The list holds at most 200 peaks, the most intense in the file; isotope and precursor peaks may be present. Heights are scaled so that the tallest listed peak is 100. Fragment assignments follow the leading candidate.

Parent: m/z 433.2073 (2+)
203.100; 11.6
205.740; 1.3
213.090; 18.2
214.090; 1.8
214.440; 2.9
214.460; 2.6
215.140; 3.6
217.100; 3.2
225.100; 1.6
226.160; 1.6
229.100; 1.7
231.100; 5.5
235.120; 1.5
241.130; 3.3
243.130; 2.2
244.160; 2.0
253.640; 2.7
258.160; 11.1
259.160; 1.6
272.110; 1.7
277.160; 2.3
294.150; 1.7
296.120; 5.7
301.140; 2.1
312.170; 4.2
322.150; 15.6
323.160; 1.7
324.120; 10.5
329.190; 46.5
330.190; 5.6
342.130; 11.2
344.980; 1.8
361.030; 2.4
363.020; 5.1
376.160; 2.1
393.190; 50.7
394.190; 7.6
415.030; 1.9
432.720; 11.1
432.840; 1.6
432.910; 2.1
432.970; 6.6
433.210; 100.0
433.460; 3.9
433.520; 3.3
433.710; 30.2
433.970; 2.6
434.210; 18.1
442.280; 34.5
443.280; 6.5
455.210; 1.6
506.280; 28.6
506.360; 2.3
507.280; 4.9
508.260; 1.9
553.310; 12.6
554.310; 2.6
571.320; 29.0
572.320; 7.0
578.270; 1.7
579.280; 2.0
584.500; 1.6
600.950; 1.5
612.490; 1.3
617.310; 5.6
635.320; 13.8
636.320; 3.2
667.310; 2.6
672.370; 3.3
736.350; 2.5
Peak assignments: 322.150 is y2 +M[Oxidation]R | 393.190 is y3 +A | 506.280 is y4 +L | 253.640 is y4²⁺ | 635.320 is y5 +E | 231.100 is b2 +ET | 376.160 is y3-NH3 | 442.280 is y4-CH4SO | 571.320 is y5-CH4SO | 617.310 is y5-H2O | 672.370 is y6-CH4SO | 213.090 is b2-H2O | 342.130 is b3-H2O | 455.210 is b4-H2O | 203.100 is a2 | 433.210 is parent²⁺ | 394.190 is y3 isotope | 433.710 is parent²⁺ isotope | 434.210 is parent²⁺ 2nd isotope | 443.280 is y4-CH4SO isotope | 507.280 is y4 isotope | 572.320 is y5-CH4SO isotope | 636.320 is y5 isotope
Candidate: ETELAM[Oxidation]R
Confidence: high
PTMs: oxidation on M6
Elemental formula: C34H60N10O14S
Precursor mass error: -1.2 ppm
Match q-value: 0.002
Source protein: Keratin, type I cytoskeletal 18 (Krt18, Q5BJY9)
Position in protein: 162-168
Organism: Rattus norvegicus

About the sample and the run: Sample from Rattus norvegicus. The digest was prepared with trypsin. The measurements were made on Q Exactive HF-X.